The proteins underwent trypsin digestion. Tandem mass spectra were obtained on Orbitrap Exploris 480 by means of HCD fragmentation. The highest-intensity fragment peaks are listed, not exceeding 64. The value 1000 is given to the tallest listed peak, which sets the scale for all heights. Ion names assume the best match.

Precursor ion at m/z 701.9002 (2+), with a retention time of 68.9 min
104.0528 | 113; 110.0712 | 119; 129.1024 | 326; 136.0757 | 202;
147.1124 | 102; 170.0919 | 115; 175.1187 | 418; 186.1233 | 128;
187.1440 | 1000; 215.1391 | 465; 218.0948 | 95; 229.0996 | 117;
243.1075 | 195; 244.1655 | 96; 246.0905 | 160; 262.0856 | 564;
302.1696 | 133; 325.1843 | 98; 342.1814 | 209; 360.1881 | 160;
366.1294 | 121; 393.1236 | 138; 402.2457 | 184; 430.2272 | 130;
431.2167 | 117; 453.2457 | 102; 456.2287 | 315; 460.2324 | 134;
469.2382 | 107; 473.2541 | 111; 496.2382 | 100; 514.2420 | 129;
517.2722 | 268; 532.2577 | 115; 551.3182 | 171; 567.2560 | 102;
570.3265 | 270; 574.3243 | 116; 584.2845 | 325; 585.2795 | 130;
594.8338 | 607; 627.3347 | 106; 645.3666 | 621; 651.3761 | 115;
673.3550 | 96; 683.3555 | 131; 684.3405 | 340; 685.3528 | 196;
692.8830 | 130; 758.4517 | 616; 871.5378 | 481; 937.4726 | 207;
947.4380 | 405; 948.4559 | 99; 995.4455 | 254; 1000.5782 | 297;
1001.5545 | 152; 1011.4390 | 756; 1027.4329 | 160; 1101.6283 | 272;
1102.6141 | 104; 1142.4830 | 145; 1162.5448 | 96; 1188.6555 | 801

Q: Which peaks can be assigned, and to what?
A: 175.1187 [y1] | 402.2457 [y3] | 517.2722 [y4] | 645.3666 [y5] | 758.4517 [y6] | 871.5378 [y7] | 1000.5782 [y8] | 1101.6283 [y9] | 551.3182 [y9++] | 1188.6555 [y10] | 594.8338 [y10++] | 651.3761 [y11++] | 215.1391 [b2] | 302.1696 [b3] | 532.2577 [b5] | 1001.5545 [b9] | 627.3347 [b6-H2O] | 187.1440 [a2] | 431.2167 [LSTE internal]

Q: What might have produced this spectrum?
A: TLSTELIKDNIR
Reliability: 99%
Looks chimeric with: NM(ox)MPSGM(ox)YPGMR, 2+, precursor 702.28. Ions: 262.0856 [b2] | 393.1236 [b3] | 460.2324 [y4] | 1011.4390 [y9] | 1142.4830 [y10]